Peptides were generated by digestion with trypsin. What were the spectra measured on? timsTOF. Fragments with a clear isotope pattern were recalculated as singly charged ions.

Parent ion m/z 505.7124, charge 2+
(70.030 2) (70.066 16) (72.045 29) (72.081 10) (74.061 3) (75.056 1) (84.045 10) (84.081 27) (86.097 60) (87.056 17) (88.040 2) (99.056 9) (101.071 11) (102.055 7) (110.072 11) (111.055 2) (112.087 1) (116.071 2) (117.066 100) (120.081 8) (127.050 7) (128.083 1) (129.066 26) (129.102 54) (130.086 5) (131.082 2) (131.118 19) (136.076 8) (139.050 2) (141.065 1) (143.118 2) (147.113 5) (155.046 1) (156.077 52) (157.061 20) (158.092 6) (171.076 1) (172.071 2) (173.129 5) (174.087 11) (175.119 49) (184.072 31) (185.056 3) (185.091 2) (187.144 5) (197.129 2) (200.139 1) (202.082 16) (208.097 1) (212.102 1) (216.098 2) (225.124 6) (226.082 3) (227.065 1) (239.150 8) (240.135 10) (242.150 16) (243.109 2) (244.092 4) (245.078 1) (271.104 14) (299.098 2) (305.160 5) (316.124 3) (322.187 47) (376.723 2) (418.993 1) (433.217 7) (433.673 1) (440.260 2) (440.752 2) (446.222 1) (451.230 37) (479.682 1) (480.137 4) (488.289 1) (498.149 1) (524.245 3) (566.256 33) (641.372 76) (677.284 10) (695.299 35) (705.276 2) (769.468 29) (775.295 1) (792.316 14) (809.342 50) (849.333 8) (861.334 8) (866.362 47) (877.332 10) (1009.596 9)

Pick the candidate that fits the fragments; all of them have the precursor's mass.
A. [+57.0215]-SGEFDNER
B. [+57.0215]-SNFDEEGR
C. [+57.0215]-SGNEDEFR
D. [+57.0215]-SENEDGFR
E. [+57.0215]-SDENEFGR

Option C, [+57.0215]-SGNEDEFR. b and y ions that find a matching peak: 4 for A, 2 for B, 9 for C, 3 for D and 2 for E.

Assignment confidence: strong
Explained peaks:
117.066,a1
809.342,y6
175.119,y1
322.187,y2
866.362,y7
451.230,y3
695.299,y5
566.256,y4
184.072,b2-H2O
87.056,imm N
202.082,b2
792.316,y6-NH3
174.087,a2
84.045,imm E-H2O
677.284,y5-H2O
849.333,y7-NH3
120.081,imm F
102.055,imm E
433.217,y3-H2O
158.092,y1-NH3
305.160,y2-NH3
244.092,int. NE
316.124,b3
226.082,int. NE-H2O
88.040,imm D
299.098,b3-NH3
216.098,int. NE-CO
172.071,int. GN
245.078,int. ED
112.087,imm R-NH3
227.065,int. ED-H2O